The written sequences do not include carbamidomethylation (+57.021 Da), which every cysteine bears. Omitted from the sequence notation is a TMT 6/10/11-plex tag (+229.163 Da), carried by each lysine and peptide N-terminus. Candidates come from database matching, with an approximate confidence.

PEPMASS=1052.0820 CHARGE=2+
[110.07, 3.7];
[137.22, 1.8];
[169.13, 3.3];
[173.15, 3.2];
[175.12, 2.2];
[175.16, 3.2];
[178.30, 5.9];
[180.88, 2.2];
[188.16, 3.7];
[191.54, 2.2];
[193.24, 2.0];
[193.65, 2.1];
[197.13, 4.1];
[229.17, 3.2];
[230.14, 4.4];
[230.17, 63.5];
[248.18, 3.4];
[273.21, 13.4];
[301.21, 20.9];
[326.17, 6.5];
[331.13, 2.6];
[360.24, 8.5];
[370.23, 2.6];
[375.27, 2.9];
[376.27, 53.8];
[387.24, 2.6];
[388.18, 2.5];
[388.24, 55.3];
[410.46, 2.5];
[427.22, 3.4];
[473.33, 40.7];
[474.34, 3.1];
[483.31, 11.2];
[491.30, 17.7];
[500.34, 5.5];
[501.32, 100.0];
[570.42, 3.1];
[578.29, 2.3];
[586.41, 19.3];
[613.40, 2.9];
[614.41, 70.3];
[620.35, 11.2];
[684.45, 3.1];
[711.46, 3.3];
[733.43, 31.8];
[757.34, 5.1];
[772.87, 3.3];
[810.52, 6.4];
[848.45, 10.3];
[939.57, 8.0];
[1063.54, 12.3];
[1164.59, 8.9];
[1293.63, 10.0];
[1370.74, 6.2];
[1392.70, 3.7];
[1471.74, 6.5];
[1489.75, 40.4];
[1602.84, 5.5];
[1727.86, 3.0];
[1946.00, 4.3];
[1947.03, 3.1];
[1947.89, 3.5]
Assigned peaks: {"376.27": "y1 +K", "491.30": "y2 +D", "620.35": "y3 +E", "733.43": "y4 +L", "848.45": "y5 +D", "1063.54": "y7 +SQ", "1164.59": "y8 +T", "1293.63": "y9 +E", "1392.70": "y10 +V", "1489.75": "y11 +P", "1602.84": "y12 +L", "301.21": "b1 +A", "388.24": "b2 +S", "501.32": "b3 +L", "614.41": "b4 +L", "711.46": "b5 +P", "810.52": "b6 +V", "939.57": "b7 +E", "1370.74": "b11", "1471.74": "y11-H2O", "370.23": "b2-H2O", "483.31": "b3-H2O", "273.21": "a1", "360.24": "a2", "473.33": "a3", "586.41": "a4", "169.13": "int PV-CO", "197.13": "int PV", "326.17": "int PVE", "331.13": "int SQD", "230.17": "cleaved tag"}
Call: ASLLPVETSQDLEDK, confident
Modified residues: only the fixed ones
Calculated monoisotopic mass: 2102.1513 Da
Precursor mass error: -0.9 ppm
Explained intensity: 87%
Cleavages seen: 13 of 14
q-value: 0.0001
Protein match: Activating transcription factor 7-interacting protein 1 (Atf7ip, Q7TT18)
Species: Mus musculus
Measured neutral mass: 2102.149 Da
Residues the ladder does not order: S9-Q10

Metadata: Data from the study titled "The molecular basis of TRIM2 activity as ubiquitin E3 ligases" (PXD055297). Species listed for the study: Homo sapiens and Mus musculus. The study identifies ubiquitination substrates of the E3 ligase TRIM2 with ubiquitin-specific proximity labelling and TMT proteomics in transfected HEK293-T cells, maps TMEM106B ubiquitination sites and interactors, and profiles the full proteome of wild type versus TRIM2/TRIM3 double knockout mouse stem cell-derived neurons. Conditions of this sample: method: TMT isobaric labelling, high pH reversed-phase fractionation, nanoLC-MS/MS DDA; fraction: fraction 11. The protease here was trypsin. Spectra were acquired by HCD fragmentation.